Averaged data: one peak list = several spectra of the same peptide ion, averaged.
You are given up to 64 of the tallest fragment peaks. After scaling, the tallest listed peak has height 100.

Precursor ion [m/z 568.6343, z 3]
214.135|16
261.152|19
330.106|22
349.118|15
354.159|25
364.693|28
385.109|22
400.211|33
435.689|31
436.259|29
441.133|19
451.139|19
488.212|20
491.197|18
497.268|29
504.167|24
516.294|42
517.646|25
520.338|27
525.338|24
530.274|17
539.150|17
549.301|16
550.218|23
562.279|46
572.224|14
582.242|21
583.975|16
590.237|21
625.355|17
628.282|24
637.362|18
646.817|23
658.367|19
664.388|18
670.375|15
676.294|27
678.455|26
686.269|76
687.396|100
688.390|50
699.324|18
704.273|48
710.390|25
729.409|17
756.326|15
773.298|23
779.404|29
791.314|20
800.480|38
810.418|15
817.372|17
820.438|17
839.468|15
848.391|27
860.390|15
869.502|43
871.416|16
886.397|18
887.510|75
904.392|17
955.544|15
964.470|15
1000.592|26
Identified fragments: 687.396: y6, 800.480: y7 +I, 887.510: y8 +S, 1000.592: y9 +I, 504.167: b4, 704.273: b6 +SL, 817.372: b7 +I, 904.392: b8 +S, 670.375: y6-NH3, 869.502: y8-H2O, 779.404: y14-NH3 2+, 686.269: b6-H2O, 886.397: b8-H2O, 676.294: a6, 688.390: y6 13C
Ranked matches:
1. ENMESLISIGQELLK (good, 90%)
Elemental formula: C73H126N18O26S
Explained intensity: 36%
Stretches of unproven order: E1-E4, S5-L6, G10-K15

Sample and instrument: The sample material stems from Zea mays. Fragmented using CID.